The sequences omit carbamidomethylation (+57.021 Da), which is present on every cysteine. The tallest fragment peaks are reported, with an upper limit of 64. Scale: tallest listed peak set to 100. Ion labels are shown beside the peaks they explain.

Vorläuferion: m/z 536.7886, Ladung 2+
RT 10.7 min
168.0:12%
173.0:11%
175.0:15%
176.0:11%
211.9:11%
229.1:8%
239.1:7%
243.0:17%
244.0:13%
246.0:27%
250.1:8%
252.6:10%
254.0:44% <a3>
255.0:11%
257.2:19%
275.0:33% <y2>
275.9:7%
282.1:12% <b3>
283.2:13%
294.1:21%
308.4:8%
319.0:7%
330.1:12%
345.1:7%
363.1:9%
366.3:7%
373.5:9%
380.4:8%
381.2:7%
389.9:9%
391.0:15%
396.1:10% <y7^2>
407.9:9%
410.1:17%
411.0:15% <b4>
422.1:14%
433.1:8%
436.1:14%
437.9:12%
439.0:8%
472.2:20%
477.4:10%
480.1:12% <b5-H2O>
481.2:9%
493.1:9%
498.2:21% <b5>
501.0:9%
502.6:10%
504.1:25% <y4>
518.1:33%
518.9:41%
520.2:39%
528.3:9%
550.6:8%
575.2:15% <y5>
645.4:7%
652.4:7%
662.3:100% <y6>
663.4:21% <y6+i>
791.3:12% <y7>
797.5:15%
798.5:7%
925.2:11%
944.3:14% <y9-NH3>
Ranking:
1. (-17.03)-QGIESATQKK (0.99)
PTMs: cyclisation to pyroglutamate on the N-terminus
Precursor mass error: +6.2 ppm
Bonds covered: 5 of 9
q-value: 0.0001
Neutral mass: 1071.563 Da

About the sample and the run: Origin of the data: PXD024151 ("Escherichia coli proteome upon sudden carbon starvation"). The sample under study is from Escherichia coli. Recorded for this sample: material: cells. Digest: trypsin. The peptide ions were fragmented by CID; the mass spectrometer was LTQ Orbitrap Elite. Fragments were measured at unit resolution, so match them within 0.5 m/z.